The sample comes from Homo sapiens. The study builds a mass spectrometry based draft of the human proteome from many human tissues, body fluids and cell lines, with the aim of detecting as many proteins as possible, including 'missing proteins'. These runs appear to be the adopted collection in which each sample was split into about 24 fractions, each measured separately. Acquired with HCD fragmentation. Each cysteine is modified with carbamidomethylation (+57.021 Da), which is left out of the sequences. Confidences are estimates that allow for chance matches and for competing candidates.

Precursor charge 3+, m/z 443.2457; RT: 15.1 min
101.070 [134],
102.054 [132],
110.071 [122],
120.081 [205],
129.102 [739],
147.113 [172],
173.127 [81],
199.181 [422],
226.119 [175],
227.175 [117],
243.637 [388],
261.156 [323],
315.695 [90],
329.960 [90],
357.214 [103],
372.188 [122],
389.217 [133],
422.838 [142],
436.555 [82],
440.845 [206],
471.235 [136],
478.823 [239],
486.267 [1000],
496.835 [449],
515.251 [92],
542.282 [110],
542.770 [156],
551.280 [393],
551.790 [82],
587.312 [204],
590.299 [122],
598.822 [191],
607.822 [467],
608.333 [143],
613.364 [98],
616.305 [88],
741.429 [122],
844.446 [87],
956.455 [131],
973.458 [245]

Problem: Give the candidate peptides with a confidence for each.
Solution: LLKEEQTPQNK [99%]

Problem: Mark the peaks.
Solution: imm(Q) 101.070; imm(E) 102.054; y1-H2O 129.102; y1 147.113; a2 199.181; int. PQ 226.119; b2 227.175; y4²⁺ 243.637; y2 261.156; y3-NH3 372.188; y3 389.217; y4 486.267; y9-NH3²⁺ 542.770; y9²⁺ 551.280; y5 587.312; y10-H2O²⁺ 598.822; y10²⁺ 607.822; y8 973.458

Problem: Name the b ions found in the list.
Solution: b2.

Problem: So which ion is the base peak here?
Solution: The identity of the m/z 486.267 peak is y4: the last 4 residues (PQNK), charge 1+.